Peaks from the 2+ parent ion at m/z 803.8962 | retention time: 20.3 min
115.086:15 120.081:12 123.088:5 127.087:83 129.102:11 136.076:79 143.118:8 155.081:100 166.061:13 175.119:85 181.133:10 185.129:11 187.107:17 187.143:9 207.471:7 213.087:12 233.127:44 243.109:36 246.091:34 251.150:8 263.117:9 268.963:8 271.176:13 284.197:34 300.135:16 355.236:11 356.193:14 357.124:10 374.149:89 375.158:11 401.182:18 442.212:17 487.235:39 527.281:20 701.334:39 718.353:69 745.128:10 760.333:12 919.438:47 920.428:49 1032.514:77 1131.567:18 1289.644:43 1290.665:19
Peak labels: 175.119 (y1 +R), 718.353 (y6), 919.438 (y8 +SN), 1032.514 (y9 +L), 1131.567 (y10 +V), 1289.644 (y12 +GT), 155.081 (b2 +GP), 701.334 (y6-NH3), 300.135 (b3-H2O), 127.087 (a2), 136.076 (imm. Y)
Likeliest peptide: GPYGTVLSNPPYGER - likely / GPYGTVISNPPYGER - long shot
Mass alone cannot separate the I and L versions.
Neutral mass: 1605.778 Da

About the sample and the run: Digestion of the proteins employed trypsin. Fragmentation used: HCD.